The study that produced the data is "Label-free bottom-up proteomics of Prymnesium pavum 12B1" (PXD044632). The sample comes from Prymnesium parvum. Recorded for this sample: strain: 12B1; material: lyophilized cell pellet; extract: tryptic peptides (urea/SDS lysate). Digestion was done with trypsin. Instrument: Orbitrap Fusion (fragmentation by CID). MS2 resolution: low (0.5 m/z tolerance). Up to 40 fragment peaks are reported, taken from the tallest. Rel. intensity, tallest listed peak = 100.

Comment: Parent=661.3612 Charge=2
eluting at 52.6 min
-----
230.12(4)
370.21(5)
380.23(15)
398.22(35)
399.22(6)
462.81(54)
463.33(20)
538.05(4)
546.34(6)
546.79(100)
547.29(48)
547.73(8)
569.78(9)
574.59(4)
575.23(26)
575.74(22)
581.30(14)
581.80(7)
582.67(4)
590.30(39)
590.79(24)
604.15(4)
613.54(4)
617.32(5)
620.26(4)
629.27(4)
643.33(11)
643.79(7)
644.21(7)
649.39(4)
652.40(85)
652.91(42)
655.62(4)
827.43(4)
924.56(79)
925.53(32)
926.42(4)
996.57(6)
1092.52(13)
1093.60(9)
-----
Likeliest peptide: AASPAPPAAASLAAR
Conf.: highly likely
Elemental formula: C57H96N18O18 | Monoisotopic mass: 1320.7150 Da | Mass error: -5.4 ppm | Intensity explained: 63% | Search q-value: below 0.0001 | Observed mass: 1320.708 Da
Ion assignments: 827.43: y(9) | 924.56: y(10) | 462.81: y(10)²⁺ | 1092.52: y(12) | 546.79: y(12)²⁺ | 590.30: y(13)²⁺ | 230.12: b(3) | 398.22: b(5) | 581.30: y(13)-H2O²⁺ | 380.23: b(5)-H2O | 370.21: a(5) | 652.40: precursor-H2O²⁺ | 399.22: b(5) iso1 | 925.53: y(10) iso1 | 1093.60: y(12) iso1